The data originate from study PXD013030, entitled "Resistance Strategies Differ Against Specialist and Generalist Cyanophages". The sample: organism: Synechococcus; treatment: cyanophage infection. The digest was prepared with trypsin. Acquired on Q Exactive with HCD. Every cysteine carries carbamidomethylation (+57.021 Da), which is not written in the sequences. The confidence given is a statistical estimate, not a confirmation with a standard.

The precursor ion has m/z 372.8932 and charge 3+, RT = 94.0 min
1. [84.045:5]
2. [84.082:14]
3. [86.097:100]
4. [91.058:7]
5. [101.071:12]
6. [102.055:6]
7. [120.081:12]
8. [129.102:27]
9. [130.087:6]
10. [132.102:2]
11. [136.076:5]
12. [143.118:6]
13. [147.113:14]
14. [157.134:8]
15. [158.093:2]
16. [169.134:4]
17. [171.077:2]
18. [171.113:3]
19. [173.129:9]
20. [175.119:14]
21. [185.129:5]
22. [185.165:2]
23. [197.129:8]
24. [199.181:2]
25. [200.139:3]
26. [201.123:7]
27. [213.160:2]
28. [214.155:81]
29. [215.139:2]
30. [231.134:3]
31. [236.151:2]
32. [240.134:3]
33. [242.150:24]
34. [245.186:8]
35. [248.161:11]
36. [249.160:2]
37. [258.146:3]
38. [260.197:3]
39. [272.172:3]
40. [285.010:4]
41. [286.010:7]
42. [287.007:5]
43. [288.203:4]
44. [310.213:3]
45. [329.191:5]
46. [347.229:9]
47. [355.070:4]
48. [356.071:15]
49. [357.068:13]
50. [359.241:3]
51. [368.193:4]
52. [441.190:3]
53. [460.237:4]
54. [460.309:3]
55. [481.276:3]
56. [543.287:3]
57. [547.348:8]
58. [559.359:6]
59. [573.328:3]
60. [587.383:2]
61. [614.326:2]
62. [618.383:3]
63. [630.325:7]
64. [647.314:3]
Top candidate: EKGALASLVTK
Reliability: very high
Mods: none | Precursor mass error: +2.5 ppm | Matched intensity: 44% | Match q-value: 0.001
Matched peaks: 147.113 is y1, 248.161 is y2, 347.229 is y3, 460.309 is y4, 547.348 is y5, 618.383 is y6, 258.146 is b2, 129.102 is y1-18, 130.087 is y1-17, 231.134 is y2-17, 240.134 is b2-18, 368.193 is b4-18, 481.276 is b5-18, 102.055 is a1, 242.150 is internal GAL, 84.045 is imm. E-18, 84.082 is imm. K-17, 86.097 is imm. L/I